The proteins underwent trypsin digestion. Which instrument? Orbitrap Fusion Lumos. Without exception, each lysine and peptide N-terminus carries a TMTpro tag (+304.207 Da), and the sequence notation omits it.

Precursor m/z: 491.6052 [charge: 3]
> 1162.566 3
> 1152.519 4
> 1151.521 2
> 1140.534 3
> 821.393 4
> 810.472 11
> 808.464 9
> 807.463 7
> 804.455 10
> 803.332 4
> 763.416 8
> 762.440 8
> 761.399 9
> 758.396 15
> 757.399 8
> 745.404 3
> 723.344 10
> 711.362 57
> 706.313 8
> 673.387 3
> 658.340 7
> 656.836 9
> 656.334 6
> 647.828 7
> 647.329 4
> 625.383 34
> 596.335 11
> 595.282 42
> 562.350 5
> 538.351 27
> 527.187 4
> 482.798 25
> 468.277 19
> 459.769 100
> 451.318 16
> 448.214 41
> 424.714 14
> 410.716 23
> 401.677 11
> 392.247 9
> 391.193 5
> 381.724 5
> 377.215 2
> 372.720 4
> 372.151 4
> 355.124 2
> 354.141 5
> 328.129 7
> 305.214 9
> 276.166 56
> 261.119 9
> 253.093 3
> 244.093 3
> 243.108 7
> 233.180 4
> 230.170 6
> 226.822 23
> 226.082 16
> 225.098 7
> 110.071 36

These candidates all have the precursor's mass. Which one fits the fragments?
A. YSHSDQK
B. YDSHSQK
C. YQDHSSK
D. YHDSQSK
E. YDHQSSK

Select C (YQDHSSK). b and y ions matched to peaks: 2 for A, 2 for B, 9 for C, 3 for D and 5 for E.

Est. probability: 99%
Peak assignments:
ion	m/z
imm. H	110.071
intact tag	305.214
y4-18(2+)	372.720
y4(2+)	381.724
b4(2+)	424.714
y1	451.318
b1	468.277
y2	538.351
b2	596.335
y3	625.383
b3	711.362
y4	762.440